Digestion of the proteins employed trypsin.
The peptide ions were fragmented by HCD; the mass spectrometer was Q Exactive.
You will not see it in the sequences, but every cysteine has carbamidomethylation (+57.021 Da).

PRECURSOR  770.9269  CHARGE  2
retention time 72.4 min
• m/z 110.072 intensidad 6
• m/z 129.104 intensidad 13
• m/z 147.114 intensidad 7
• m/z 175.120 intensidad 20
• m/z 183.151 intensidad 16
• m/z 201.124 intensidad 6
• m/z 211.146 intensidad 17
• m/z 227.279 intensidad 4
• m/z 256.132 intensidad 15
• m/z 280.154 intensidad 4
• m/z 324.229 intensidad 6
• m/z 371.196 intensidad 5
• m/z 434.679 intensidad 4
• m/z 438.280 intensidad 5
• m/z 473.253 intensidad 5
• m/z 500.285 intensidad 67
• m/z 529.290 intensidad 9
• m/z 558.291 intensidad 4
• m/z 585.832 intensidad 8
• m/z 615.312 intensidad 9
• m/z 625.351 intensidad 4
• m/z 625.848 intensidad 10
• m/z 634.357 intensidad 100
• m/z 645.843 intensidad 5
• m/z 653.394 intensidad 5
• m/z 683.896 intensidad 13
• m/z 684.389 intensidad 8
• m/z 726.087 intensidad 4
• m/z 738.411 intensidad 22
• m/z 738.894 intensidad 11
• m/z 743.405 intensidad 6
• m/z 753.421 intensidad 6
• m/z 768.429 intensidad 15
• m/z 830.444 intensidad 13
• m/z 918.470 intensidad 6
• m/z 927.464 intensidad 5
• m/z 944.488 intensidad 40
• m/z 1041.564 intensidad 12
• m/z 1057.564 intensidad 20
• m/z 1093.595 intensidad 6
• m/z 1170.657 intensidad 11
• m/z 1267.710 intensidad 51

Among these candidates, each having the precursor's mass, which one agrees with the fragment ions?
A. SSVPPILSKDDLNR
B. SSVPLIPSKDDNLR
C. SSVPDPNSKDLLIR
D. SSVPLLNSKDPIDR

Option D. b and y ions matched in the spectrum: 7 for A, 10 for B, 7 for C and 15 for D.

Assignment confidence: confident
Assignments: 634.357 y11++ | 500.285 y4 | 1267.710 y11 | 944.488 y8 | 1057.564 y9 | 175.120 y1 | 211.146 int. PL | 183.151 int. PL-CO | 256.132 b3-H2O | 830.444 y7 | 683.896 y12++ | 1041.564 b10 | 1170.657 y10 | 625.848 y11-NH3++ | 615.312 y5 | 529.290 y9++ | 585.832 y10++ | 743.405 y6 | 324.229 int. PLL | 927.464 y8-NH3 | 371.196 b4 | 625.351 y11-H2O++